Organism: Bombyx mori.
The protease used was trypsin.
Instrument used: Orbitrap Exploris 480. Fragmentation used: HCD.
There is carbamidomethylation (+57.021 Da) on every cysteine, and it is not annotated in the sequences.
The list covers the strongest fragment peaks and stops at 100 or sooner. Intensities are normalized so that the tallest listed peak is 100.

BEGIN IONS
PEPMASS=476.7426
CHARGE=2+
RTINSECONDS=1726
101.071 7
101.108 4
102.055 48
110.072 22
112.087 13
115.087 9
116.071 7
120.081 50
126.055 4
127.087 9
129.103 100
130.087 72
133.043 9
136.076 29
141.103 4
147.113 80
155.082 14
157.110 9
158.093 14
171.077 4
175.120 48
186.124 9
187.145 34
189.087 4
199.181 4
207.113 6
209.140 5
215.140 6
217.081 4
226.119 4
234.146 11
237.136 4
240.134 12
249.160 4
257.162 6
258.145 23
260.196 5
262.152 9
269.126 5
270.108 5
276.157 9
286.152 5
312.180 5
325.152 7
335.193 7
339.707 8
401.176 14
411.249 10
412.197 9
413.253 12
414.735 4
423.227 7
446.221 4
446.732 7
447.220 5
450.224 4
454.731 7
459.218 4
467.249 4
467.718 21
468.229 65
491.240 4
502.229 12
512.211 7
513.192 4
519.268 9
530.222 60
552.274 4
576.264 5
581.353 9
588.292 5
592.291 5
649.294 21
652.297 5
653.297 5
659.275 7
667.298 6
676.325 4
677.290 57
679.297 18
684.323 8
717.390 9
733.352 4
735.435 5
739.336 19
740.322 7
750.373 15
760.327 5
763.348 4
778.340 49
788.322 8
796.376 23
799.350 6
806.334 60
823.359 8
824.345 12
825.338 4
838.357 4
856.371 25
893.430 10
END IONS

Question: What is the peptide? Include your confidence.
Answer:
1. RGFTGCVR (confidence 99%)

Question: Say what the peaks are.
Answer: 468.229: precursor-NH3^2, 120.081: Imm-F, 175.120: y1, 796.376: y7, 679.297: b6, 158.093: y1-NH3, 112.087: Imm-R-NH3, 519.268: b5, 133.043: Imm-C(cam), 157.110: y1-H2O, 257.162: y2-NH3, 592.291: y5, 491.240: y4

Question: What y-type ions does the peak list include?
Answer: y1, y4, y5 and y7.

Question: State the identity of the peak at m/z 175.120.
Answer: That's y1 at m/z 175.120, in other words the last residue (R), charge 1+.

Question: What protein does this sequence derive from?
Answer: Laminin subunit alpha (A0A8R2LYW9), residues 3656 to 3663.

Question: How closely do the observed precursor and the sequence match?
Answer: Error -0.2 ppm vs. calculated m/z 476.7427.